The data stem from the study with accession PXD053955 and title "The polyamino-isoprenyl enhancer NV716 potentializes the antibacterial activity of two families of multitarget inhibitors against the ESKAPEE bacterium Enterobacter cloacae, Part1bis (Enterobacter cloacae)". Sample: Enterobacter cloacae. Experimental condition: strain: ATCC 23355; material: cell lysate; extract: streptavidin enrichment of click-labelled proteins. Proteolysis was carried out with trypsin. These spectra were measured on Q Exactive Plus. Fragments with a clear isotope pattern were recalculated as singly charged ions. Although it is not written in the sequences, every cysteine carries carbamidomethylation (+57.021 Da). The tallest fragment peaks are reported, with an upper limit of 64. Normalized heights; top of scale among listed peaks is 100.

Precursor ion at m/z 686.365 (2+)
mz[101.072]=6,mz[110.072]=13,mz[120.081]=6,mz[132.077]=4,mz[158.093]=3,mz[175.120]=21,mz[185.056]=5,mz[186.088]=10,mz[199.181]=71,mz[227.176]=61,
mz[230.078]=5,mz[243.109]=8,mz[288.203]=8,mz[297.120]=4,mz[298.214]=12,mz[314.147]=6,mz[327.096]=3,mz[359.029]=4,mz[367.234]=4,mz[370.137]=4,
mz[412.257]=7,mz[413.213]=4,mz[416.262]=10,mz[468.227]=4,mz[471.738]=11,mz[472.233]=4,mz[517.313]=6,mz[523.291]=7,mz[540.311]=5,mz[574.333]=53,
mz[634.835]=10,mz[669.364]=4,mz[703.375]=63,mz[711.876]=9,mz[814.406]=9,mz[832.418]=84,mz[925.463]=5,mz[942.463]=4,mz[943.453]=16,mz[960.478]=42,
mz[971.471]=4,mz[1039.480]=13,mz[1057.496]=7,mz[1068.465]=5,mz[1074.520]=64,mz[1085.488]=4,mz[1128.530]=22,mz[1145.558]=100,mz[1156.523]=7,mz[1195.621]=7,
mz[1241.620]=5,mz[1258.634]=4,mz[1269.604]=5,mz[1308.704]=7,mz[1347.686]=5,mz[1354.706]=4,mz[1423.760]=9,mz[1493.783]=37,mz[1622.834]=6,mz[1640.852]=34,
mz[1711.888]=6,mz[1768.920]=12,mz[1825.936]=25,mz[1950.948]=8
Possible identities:
#1 LLANQEEGTQIR	near certain
Mods: none
Bonds covered: 11 of 11
Protein match: Fe/S biogenesis protein NfuA (nfuA, A0AB37VNR7)
Protein's organism: Enterobacter cloacae
Order taken from the database: none
Ions assigned: 175.12 is y1; 288.20 is y2; 416.26 is y3; 517.31 is y4; 574.33 is y5; 703.38 is y6; 832.42 is y7; 960.48 is y8; 1074.52 is y9; 1145.56 is y10; 1258.63 is y11; 227.18 is b2; 298.21 is b3; 412.26 is b4; 540.31 is b5; 669.36 is b6; 158.09 is y1-17; 814.41 is y7-18; 942.46 is y8-18; 943.45 is y8-17; 471.74 is y8-18(2+); 472.23 is y8-17(2+); 1057.50 is y9-17; 1128.53 is y10-17; 1241.62 is y11-17; 523.29 is b5-17; 199.18 is a2; 186.09 is internal-AN; 243.11 is internal-NQ; 314.15 is internal-ANQ; 101.07 is Q immonium